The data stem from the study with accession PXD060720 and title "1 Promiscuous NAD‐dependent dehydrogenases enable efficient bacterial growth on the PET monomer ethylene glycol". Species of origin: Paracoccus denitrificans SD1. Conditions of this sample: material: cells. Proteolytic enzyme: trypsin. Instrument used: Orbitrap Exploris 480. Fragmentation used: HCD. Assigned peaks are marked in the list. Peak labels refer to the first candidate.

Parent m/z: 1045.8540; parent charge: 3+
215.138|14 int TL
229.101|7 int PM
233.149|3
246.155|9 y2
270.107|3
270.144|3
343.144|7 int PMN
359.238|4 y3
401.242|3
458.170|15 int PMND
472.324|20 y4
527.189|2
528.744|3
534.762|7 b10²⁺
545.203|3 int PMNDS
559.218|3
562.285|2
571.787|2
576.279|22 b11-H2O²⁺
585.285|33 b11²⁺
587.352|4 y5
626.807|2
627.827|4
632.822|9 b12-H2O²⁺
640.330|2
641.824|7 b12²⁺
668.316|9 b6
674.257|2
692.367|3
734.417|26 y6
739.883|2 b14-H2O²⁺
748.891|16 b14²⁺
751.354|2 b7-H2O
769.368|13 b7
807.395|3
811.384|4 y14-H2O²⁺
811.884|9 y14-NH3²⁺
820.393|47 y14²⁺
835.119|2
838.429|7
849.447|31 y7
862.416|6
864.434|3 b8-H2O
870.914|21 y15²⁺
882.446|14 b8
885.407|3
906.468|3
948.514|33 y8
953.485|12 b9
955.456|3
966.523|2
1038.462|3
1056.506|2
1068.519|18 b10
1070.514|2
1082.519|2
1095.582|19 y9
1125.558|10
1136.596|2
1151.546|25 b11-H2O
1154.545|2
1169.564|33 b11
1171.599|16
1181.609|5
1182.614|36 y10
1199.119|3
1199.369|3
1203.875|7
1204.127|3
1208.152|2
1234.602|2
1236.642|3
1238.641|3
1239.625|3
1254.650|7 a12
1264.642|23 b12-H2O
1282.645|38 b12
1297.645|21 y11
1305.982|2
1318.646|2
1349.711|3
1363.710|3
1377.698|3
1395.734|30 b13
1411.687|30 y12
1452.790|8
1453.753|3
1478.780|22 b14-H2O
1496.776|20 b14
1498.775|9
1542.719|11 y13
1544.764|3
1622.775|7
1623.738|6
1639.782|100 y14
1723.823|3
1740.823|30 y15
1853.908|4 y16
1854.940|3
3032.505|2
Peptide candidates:
  LSQMAHTLADTLITPMNDSFVDFDLLAR (prob. 0.99)
Theoretical neutral mass: 3134.5417 Da | Bond coverage: 21 of 27 | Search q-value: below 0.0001 | Protein: Chromosome partitioning protein (Pden_3887, A1B8V9) | Neutral mass: 3134.540 Da